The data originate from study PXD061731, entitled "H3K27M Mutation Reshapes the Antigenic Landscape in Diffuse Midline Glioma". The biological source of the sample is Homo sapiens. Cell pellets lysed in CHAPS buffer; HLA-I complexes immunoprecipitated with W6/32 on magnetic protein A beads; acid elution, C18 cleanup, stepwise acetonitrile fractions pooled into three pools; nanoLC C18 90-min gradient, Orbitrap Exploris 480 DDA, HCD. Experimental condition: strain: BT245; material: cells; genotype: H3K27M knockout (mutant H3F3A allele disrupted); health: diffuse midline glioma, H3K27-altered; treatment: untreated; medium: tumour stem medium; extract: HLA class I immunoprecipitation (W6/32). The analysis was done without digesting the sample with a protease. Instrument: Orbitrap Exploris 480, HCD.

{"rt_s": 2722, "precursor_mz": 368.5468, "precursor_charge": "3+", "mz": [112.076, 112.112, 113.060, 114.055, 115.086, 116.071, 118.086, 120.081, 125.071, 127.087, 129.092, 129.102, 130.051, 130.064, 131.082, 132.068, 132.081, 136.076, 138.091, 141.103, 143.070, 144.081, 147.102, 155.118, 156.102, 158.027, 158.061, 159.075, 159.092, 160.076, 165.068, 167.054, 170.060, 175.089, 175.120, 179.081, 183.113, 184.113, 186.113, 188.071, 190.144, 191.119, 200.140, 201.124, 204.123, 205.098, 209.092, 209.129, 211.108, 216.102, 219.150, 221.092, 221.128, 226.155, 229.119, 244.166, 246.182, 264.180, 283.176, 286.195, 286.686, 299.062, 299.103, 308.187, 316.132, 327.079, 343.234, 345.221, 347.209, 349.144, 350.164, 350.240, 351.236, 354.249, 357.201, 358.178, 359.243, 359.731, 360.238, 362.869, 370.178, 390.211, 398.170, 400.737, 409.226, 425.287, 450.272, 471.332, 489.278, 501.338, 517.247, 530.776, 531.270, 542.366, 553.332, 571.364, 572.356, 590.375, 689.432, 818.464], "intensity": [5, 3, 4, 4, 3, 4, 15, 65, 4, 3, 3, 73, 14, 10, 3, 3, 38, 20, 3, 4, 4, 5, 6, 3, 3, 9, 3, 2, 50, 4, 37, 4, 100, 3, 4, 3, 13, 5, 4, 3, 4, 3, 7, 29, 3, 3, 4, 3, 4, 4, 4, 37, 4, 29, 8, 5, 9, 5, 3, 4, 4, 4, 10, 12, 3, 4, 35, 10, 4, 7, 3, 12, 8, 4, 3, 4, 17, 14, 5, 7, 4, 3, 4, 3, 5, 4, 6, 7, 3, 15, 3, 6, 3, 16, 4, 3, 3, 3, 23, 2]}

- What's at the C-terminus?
  V = valine.

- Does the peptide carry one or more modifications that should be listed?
  No, none.

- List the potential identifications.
  WEVFAKPKV
Certainty: 0.99

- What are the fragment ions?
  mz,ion
120.081,immonium F
159.092,immonium W
343.234,y3
689.432,y6
542.366,y5
118.086,y1
345.221,y6++
246.182,y2
471.332,y4
362.869,parent-NH3+++
450.272,y8-H2O++
354.249,internal KPK
347.209,internal FAK
425.287,internal AKPK
316.132,b2

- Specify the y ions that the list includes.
  y1, y2, y3, y4, y5 and y6.

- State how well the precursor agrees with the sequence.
  The expected m/z is 368.5464, making the error +1.0 ppm.

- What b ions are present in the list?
  b2.